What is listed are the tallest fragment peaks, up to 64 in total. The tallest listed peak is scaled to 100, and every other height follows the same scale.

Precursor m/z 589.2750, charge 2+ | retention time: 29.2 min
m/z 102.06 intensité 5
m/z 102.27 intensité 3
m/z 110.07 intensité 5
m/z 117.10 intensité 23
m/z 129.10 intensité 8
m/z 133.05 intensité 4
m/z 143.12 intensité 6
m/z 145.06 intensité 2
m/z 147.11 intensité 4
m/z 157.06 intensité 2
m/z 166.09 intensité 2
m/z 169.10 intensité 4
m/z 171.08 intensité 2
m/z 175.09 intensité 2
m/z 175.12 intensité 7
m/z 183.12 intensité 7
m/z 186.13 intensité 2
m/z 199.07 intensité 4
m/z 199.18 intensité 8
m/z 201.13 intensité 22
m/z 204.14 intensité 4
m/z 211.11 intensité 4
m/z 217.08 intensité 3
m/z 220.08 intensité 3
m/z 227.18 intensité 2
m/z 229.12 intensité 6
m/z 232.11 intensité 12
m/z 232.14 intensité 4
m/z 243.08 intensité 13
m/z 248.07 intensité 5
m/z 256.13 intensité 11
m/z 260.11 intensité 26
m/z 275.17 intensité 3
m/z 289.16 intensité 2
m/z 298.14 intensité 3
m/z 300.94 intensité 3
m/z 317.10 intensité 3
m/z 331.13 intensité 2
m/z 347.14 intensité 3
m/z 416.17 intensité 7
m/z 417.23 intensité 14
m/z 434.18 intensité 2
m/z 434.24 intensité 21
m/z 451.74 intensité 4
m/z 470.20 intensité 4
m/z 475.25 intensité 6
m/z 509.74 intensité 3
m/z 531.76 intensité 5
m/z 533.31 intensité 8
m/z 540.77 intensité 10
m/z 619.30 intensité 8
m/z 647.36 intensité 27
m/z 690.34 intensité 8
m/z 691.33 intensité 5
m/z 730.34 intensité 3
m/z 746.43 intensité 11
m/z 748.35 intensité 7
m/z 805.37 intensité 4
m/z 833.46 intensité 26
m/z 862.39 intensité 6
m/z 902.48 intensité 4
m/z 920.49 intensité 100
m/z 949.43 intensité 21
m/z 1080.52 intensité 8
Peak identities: y1 at 175.12; y2 at 232.14; y4 at 417.23; y5 at 619.30; y6 at 690.34; y7 at 805.37; y8 at 862.39; y9 at 949.43; b2 at 229.12; b2-H2O at 211.11; b3-H2O at 298.14; b5-H2O at 470.20; a1 at 102.06; a2 at 201.13; int(SGDA) at 331.13
Top hit: EVSGDAW[Oxidation]GQGR 90%
Mods: oxidation on W7; Error: +16.5 ppm; Explained intensity: 21%; Backbone bonds with an ion: 8 of 10; Taxon: Brochothrix thermosphacta; Neutral mass: 1176.535 Da; Stretches of unproven order: E1-V2, G8-Q9

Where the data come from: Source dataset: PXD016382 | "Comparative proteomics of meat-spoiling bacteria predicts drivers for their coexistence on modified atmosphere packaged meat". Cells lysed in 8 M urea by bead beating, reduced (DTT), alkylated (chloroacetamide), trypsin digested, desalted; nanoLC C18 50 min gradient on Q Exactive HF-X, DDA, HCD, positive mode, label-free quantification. Conditions of this sample: material: bacterial cells; medium: meat simulation medium; time: exponential growth phase. Protease for the digest: trypsin. Mass spectrometer Q Exactive HF-X, fragmentation HCD.